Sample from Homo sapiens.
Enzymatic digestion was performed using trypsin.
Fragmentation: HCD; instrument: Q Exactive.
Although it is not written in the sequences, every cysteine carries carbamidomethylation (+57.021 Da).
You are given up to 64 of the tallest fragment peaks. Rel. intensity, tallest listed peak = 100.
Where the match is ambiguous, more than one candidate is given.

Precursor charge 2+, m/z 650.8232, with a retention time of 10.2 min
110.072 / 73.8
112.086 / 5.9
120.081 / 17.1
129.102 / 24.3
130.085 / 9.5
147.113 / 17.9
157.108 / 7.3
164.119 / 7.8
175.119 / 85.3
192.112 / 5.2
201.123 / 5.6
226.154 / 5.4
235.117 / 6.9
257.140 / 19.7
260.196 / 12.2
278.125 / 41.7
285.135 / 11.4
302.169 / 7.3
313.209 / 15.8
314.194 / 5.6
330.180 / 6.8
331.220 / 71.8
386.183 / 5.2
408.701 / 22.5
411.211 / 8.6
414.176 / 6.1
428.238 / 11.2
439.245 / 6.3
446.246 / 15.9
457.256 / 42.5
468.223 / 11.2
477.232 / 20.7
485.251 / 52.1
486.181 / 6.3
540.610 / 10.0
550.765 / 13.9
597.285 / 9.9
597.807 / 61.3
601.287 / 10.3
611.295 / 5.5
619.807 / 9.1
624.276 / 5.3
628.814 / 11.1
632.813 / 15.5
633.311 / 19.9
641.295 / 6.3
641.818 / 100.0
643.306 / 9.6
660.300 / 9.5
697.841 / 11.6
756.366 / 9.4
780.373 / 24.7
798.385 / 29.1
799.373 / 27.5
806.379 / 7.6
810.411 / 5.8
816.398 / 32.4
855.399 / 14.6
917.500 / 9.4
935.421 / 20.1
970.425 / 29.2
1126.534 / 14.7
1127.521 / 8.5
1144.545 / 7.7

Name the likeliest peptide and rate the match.
VTFHPTGDDRR
Confidence: very strong, 99%

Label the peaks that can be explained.
641.818 is precursor-18^2; 175.119 is y1; 110.072 is H immonium; 331.220 is y2; 485.251 is b4; 457.256 is a4; 816.398 is y7; 970.425 is b9; 798.385 is y7-18; 799.373 is y7-17; 408.701 is y7^2; 477.232 is y8^2; 257.140 is internal FH-28; 120.081 is F immonium; 446.246 is y3; 313.209 is y2-18; 1126.534 is b10; 855.399 is b8; 550.765 is y9^2; 285.135 is internal FH; 468.223 is y8-18^2; 428.238 is y3-18; 601.287 is y10^2; 157.108 is y1-18; 235.117 is internal HP; 330.180 is b3-18; 486.181 is internal PTGDD; 112.086 is R-17 immonium; 314.194 is y2-17; 201.123 is b2; 386.183 is internal TFH

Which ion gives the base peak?
m/z 641.818 is identified as precursor-18^2, representing the whole peptide after loss of water.

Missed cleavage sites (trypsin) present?
1 missed, following R10.

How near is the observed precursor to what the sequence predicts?
The computed m/z is 650.8233; the error is therefore -0.1 ppm.